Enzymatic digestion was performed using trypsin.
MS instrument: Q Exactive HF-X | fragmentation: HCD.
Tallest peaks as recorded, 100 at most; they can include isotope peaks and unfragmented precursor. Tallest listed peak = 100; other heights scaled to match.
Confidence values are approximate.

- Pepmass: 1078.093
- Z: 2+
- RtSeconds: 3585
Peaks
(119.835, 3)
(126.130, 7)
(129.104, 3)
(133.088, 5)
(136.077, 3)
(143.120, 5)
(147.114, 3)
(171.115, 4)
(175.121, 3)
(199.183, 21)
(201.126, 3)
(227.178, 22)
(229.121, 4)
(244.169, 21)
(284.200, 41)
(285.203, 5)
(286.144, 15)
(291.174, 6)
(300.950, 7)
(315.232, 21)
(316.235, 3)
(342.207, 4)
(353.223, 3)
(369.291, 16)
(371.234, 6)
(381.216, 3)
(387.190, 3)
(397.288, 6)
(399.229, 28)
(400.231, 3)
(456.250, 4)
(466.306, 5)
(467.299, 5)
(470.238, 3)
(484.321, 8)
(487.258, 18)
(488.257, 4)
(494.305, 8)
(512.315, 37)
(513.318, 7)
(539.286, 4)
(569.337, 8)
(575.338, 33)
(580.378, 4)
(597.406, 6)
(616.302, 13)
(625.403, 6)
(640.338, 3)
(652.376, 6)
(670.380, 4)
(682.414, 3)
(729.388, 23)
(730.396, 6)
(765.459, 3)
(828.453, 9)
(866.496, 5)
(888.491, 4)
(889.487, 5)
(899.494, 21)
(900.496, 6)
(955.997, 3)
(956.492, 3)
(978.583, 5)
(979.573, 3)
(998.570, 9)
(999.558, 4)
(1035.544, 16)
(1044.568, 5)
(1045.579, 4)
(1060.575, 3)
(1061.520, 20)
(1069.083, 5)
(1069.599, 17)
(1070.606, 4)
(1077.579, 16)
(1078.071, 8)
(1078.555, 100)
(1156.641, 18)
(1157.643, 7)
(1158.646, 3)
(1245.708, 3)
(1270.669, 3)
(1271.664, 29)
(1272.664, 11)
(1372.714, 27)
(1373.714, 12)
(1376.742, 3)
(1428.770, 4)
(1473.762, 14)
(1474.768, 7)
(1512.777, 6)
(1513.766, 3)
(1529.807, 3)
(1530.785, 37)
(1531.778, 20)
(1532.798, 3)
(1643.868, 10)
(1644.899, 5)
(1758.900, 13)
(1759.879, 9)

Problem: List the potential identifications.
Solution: IIGIDLGTTN[Deamidated]SAVAVLEGGEPK
Confidence: very high, 99%
Could also be: -

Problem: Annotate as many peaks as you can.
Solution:
- 147.114: y_1
- 244.169: y_2
- 487.258: y_5
- 616.302: y_6
- 729.388: y_7
- 828.453: y_8
- 899.494: y_9
- 998.570: y_10
- 1069.599: y_11
- 1156.641: y_12
- 1271.664: y_13
- 1372.714: y_14
- 1473.762: y_15
- 1530.785: y_16
- 1643.868: y_17
- 1758.900: y_18
- 227.178: b_2
- 284.200: b_3
- 397.288: b_4
- 512.315: b_5
- 625.403: b_6
- 129.104: y_1-H2O
- 1512.777: y_16-H2O
- 955.997: y_20-H2O^2+
- 494.305: b_5-H2O
- 765.459: b_8-H2O
- 199.183: a_2
- 369.291: a_4
- 484.321: a_5
- 597.406: a_6
- 1069.083: p-H2O^2+
- 143.120: int IG-CO
- 171.115: int IG
- 201.126: int ID-CO
- 229.121: int ID
- 286.144: int GID
- 342.207: int IDL
- 387.190: int DLGT
- 399.229: int IGID
- 285.203: b_3 isotope
- 400.231: int IGID isotope
- 488.257: y_5 isotope
- 513.318: b_5 isotope
- 730.396: y_7 isotope
- 900.496: y_9 isotope
- 956.492: y_20-H2O^2+ isotope
- 1070.606: y_11 isotope
- 1157.643: y_12 isotope
- 1158.646: y_12 2nd isotope
- 1272.664: y_13 isotope
- 1373.714: y_14 isotope
- 1474.768: y_15 isotope
- 1531.778: y_16 isotope

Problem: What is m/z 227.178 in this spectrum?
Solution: What appears at m/z 227.178 is b_2, namely the first 2 residues (II), charge 1+.

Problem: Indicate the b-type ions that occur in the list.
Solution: b2, b3, b4, b5 and b6.

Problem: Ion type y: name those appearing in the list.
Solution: y1, y2, y5, y6, y7, y8, y9, y10, y11, y12, y13, y14, y15, y16, y17 and y18.

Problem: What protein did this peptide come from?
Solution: Chaperone protein DnaK (dnaK, A0AB35FWL2, Leuconostoc gelidum), residues 4 to 25; the same sequence is also encoded elsewhere (other genes: 1).